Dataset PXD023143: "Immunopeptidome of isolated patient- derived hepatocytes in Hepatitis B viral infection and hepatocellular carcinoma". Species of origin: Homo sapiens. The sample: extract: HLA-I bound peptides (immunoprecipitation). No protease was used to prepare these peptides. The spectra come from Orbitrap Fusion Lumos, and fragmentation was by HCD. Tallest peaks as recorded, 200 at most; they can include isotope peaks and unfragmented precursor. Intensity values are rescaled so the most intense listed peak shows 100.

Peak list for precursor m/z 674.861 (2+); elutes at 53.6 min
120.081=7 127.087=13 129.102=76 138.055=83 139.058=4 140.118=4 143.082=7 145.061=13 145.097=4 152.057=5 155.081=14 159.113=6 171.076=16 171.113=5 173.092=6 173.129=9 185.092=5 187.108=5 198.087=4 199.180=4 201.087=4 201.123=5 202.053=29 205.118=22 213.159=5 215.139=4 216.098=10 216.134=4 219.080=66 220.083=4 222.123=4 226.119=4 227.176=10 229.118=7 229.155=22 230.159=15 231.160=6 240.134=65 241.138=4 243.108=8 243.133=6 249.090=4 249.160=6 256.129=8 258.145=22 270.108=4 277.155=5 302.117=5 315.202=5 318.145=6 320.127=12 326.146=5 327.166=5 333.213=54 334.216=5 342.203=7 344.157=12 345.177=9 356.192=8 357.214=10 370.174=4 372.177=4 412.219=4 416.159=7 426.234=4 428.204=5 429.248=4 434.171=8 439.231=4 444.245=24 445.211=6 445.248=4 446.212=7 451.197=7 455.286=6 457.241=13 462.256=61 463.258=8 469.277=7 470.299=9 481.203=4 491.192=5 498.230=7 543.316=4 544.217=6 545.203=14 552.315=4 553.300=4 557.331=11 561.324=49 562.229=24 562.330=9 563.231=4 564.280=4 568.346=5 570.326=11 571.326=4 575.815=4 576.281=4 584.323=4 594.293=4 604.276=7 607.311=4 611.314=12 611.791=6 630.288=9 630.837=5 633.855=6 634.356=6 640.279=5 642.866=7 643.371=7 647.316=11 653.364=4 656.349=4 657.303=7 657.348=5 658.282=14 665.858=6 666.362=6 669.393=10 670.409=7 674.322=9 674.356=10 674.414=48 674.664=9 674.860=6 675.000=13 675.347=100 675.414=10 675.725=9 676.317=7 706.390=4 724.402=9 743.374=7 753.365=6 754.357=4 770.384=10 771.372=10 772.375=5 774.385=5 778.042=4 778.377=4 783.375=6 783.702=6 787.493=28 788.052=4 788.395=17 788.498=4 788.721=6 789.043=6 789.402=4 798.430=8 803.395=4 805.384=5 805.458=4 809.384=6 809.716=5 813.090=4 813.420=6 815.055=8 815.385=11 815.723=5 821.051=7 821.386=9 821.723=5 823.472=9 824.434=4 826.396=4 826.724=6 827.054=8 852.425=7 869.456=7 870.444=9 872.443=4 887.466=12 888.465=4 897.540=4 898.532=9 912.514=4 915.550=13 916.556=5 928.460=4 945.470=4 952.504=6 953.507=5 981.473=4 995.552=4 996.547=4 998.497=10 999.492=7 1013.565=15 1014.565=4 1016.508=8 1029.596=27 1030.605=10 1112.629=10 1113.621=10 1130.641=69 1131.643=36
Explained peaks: 155.08 (b2-CH4SO), 187.11 (y2-H2O), 198.09 (int(TN-H2O)), 199.18 (int(IL-CO)), 201.12 (int(VE-CO)), 205.12 (y2), 213.16 (int(LV)), 216.10 (int(TN)), 216.13 (int(KS)), 219.08 (b2), 220.08 (b2 isotope), 227.18 (int(IL)), 229.12 (int(VE)), 240.13 (int(EK-H2O)), 241.14 (int(EK-H2O) isotope), 243.11 (int(NQ)), 249.09 (int(M[+15.9949]T)), 256.13 (b3-CH4SO), 258.15 (int(EK)), 302.12 (b3-H2O), 315.20 (y3-H2O), 320.13 (b3), 326.15 (int(TNQ-H2O)), 327.17 (int(EKS-H2O)), 333.21 (y3), 334.22 (y3 isotope), 342.20 (int(LVE)), 344.16 (int(TNQ)), 345.18 (int(EKS)), 356.19 (int(NQI)), 357.21 (int(VEK)), 370.17 (b4-CH4SO), 416.16 (b4-H2O), 434.17 (b4), 444.25 (y4-H2O), 445.25 (y4-H2O isotope), 455.29 (int(ILVE)), 457.24 (int(TNQI)), 462.26 (y4), 463.26 (y4 isotope), 469.28 (int(NQIL)), 470.30 (int(LVEK)), 491.19 (int(M[+15.9949]TNQ)), 498.23 (b5-CH4SO), 543.32 (y5-H2O), 544.22 (b5-H2O), 545.20 (b5-NH3), 561.32 (y5), 562.23 (b5), 562.33 (y5 isotope), 563.23 (b5 isotope), 607.31 (b11-H2O 2+), 611.31 (b6-CH4SO), 642.87 (precursor-CH4SO 2+), 643.37 (precursor-CH4SO 2+ isotope), 657.30 (b6-H2O), 658.28 (b6-NH3), 665.86 (precursor-H2O 2+), 666.36 (precursor-H2O 2+ isotope), 674.86 (precursor 2+), 724.40 (b7-CH4SO), 770.38 (b7-H2O), 771.37 (b7-NH3), 772.38 (b7-NH3 isotope), 787.49 (y7), 788.40 (b7), 788.50 (y7 isotope), 823.47 (b8-CH4SO), 869.46 (b8-H2O), 870.44 (b8-NH3), 887.47 (b8), 888.47 (b8 isotope), 897.54 (y8-H2O), 898.53 (y8-NH3), 915.55 (y8), 916.56 (y8 isotope), 952.50 (b9-CH4SO), 953.51 (b9-CH4SO isotope), 998.50 (b9-H2O), 999.49 (b9-H2O isotope), 1016.51 (b9), 1029.60 (y9), 1030.61 (y9 isotope), 1112.63 (y10-H2O), 1130.64 (y10), 1131.64 (y10 isotope)
Putative IDs:
1. AM[+15.9949]TNQILVEKSV [almost certain, 99%]
Formula: C57H101N15O20S
Calculated mass: 1347.7068 Da
Explained intensity: 52%
Cleavages seen: 8 of 11
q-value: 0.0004
Protein match: Carbamoyl-phosphate synthase [ammonia], mitochondrial (CPS1, P31327)
Residues: 615-626
Taxon: Homo sapiens
Precursor neutral mass: 1347.707 Da
Order not shown by the fragments: A1-M2, S11-V12